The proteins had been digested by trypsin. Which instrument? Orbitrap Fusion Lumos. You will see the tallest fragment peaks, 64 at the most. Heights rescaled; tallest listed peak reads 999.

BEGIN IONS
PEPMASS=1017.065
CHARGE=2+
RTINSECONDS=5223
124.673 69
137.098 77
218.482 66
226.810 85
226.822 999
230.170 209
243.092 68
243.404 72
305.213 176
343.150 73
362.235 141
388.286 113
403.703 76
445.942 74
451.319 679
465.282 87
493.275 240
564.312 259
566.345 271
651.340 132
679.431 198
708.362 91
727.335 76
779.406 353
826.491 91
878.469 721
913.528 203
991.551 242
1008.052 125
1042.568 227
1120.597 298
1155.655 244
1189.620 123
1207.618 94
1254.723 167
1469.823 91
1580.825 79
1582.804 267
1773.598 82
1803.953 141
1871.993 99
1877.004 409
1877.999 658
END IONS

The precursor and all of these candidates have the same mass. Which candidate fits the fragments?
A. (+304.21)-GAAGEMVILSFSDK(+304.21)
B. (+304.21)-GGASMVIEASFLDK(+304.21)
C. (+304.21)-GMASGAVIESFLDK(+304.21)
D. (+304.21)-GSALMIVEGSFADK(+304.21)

C, that is, (+304.21)-GMASGAVIESFLDK(+304.21).

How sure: confident, 99%
Fragment matches: 305.213 whole tag | 362.235 b1 | 451.319 y1 | 465.282 a2 | 493.275 b2 | 564.312 b3 | 566.345 y2 | 651.340 b4 | 679.431 y3 | 708.362 b5 | 779.406 b6 | 826.491 y4 | 878.469 b7 | 913.528 y5 | 991.551 b8 | 1008.052 precursor-H2O^2 | 1042.568 y6 | 1120.597 b9 | 1155.655 y7 | 1189.620 b10-H2O | 1207.618 b10 | 1254.723 y8 | 1469.823 y11 | 1582.804 b13